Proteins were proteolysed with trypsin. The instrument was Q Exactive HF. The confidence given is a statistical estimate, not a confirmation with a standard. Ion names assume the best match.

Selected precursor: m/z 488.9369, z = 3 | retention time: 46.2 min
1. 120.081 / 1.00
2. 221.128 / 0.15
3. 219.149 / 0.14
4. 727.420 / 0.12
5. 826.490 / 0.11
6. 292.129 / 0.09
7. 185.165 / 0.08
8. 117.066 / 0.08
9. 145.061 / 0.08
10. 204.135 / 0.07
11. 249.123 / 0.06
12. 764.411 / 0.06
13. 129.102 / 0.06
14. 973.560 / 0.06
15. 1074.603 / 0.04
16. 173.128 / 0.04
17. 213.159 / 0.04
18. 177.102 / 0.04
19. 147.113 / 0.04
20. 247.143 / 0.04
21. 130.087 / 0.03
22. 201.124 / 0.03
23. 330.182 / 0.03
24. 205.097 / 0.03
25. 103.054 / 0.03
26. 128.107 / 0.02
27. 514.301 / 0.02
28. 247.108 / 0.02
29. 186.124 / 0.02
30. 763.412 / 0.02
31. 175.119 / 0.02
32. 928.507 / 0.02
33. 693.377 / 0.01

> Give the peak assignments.
117.07 [a2] | 120.08 [F immonium] | 129.10 [y1-H2O] | 130.09 [y1-NH3] | 145.06 [b2] | 147.11 [y1] | 173.13 [internal VT-CO] | 177.10 [internal GF-CO] | 186.12 [y2-H2O] | 201.12 [internal VT] | 204.14 [y2] | 205.10 [internal GF] | 219.15 [internal FV-CO] | 221.13 [internal TF-CO] | 247.14 [internal FV] | 249.12 [internal TF] | 292.13 [b3] | 514.30 [y5] | 727.42 [y7] | 826.49 [y8] | 973.56 [y9] | 1074.60 [y10]

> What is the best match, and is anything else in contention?
SGFVTFVGRPNVGK [high, 99%]

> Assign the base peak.
That peak, m/z 120.081, is F immonium: the immonium ion of phenylalanine.

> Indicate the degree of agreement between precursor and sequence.
Calc. m/z 488.9368, error +0.3 ppm.